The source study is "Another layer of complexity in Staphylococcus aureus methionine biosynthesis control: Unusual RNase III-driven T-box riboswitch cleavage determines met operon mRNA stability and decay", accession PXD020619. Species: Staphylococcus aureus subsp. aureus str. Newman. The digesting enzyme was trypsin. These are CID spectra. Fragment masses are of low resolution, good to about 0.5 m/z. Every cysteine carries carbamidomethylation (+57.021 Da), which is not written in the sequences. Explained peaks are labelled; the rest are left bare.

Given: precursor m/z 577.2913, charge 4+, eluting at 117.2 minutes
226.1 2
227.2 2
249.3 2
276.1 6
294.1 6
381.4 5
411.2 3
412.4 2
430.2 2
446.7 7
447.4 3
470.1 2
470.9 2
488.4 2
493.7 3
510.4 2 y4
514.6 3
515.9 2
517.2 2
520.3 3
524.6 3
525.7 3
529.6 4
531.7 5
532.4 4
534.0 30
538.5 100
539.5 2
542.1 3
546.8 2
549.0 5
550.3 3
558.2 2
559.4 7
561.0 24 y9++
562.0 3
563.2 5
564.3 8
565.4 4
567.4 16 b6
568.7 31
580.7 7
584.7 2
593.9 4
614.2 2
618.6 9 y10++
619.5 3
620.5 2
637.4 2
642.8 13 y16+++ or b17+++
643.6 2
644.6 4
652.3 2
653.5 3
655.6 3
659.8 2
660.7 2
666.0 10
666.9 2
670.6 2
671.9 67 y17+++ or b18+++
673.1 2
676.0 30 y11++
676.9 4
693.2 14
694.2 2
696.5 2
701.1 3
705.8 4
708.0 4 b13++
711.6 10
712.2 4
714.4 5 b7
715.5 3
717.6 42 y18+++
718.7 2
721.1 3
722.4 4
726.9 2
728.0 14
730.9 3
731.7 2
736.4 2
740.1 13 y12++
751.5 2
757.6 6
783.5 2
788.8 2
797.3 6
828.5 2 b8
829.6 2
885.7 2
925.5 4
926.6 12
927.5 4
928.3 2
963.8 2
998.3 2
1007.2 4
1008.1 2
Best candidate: GVHSADFNKDDIDRLLESFK (99%)
Chemical formula: C101H156N28O34; Mass error: +1.0 ppm; Intensity explained: 33%; Taxon: Staphylococcus aureus